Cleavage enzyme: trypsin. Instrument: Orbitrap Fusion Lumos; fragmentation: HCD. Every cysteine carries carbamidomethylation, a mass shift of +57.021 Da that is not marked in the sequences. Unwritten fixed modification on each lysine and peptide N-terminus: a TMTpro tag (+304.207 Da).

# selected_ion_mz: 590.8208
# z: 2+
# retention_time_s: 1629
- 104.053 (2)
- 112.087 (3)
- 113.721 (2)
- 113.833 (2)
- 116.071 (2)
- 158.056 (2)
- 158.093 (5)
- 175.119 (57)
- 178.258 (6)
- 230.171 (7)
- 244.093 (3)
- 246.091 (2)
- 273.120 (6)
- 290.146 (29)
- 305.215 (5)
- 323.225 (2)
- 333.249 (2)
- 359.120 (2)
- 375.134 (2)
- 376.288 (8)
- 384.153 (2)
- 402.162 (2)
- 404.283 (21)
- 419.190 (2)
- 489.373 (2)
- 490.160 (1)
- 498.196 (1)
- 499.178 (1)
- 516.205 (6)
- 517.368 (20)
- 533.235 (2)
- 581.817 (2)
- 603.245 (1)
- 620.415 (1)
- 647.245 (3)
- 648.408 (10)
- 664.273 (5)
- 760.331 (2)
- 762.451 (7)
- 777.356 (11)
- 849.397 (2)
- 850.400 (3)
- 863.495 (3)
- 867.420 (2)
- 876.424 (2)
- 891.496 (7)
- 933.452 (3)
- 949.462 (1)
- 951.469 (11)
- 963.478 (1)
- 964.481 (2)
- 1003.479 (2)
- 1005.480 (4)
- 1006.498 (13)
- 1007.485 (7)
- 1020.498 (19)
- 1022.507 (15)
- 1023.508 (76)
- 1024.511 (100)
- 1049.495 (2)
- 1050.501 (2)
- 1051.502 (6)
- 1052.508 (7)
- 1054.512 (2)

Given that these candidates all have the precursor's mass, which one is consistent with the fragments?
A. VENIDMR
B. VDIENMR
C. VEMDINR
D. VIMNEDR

D

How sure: 99%
Interpreted peaks: 175.119: y_1; 290.146: y_2; 404.283: b_1; 517.368: b_2; 777.356: y_6; 648.408: b_3; 376.288: a_1; 891.496: b_5; 762.451: b_4; 516.205: y_4-17; 273.120: y_2-17; 158.093: y_1-17; 664.273: y_5; 305.215: tag ion; 112.087: Imm-R-17; 863.495: a_5; 647.245: y_5-17; 533.235: y_4; 104.053: Imm-M; 581.817: prec-18^2+; 375.134: internal MNE; 419.190: y_3; 760.331: y_6-17; 402.162: y_3-17; 489.373: a_2; 359.120: internal NED; 620.415: a_3; 490.160: internal MNED